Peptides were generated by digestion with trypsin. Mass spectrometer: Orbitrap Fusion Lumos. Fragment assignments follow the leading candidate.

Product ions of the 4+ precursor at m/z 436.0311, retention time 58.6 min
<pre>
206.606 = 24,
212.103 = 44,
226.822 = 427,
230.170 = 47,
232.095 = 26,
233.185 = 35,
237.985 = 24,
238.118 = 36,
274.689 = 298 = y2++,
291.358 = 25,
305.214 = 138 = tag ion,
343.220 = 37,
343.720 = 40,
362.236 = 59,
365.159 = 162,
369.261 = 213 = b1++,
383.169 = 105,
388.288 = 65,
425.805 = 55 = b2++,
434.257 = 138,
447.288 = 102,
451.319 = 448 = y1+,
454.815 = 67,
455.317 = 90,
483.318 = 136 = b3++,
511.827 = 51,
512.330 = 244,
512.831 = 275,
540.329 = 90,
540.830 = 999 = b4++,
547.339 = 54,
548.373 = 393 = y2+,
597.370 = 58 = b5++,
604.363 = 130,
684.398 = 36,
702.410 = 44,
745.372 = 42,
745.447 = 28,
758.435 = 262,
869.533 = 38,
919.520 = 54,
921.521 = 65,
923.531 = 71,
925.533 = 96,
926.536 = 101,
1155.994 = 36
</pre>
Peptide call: (+304.21)-K(+304.21)LDDLPK(+304.21)
Match confidence: high, 99%
Calculated mass: 1740.0967 Da
Bonds covered: 6 of 6
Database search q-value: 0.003